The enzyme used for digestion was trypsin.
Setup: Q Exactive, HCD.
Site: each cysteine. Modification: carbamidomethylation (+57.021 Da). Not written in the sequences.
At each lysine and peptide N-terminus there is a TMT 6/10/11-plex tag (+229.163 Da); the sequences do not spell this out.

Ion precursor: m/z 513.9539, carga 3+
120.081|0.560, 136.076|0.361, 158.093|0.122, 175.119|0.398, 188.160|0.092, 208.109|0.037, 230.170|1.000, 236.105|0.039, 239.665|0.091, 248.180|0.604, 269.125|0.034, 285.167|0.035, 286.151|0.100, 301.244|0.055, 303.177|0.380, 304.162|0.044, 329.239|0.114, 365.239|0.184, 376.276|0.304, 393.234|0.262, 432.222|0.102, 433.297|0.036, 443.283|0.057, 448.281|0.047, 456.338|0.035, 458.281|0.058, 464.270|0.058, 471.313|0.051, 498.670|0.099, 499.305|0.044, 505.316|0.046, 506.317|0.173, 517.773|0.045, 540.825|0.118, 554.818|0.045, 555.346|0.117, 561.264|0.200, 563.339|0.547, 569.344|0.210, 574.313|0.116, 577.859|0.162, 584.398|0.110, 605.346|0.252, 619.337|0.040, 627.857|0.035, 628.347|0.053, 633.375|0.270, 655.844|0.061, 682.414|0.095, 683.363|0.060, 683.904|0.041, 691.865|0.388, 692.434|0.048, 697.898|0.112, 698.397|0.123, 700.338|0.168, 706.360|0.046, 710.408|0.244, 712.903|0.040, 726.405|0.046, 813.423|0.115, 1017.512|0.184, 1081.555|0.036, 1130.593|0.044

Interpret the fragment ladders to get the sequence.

The neutral mass of the precursor (m/z 513.9539, 3+) is 1538.840 Da.

The y-ion series, read from the C-terminus, with a start of 19.018 (water plus a proton):
y1 175.119: +156.101 = R
y2 303.177: +128.058 = Q
y3 432.222: +129.045 = E
y4 561.264: +129.042 = E
Subtract the last y ion from the whole peptide (MH+): 978.58 = a gap, not read here

From the N-terminus, the b series, with one proton (1.007) as its origin:
b1 393.234: +392.227 = Y with the terminal +229.16
b2 506.317: +113.083 = L/I
b3 563.339: +57.022 = G
b4 710.408: +147.069 = F

Between the cleavages of b 710.408 and y 561.264, by the precursor mass: 269.18 = a gap, perhaps L/I + R

That gives YLGF[269.18 Da]EEQR; these steps do not settle the rest. Each L may be isoleucine.

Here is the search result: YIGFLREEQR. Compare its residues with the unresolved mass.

LR accounts for the 269.18 gap (calc. 269.185).
The whole peptide comes to 1538.841 Da, against 1538.840 measured.

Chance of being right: 0.99
Fragment assignments: F immonium (120.081), Y immonium (136.076), y1-NH3 (158.093), y1 (175.119), tag ion (230.170), y2-H2O (285.167), y2-NH3 (286.151), y2 (303.177), a1 (365.239), b1 (393.234), y3 (432.222), b2 (506.317), y8 2+ (517.773), b7 2+ (554.818), y4 (561.264), b3 (563.339), y9 2+ (574.313), b8 2+ (619.337), a4 (682.414), y5-NH3 (700.338), b4 (710.408), y6-NH3 (813.423), y8-NH3 (1017.512), y9-NH3 (1130.593)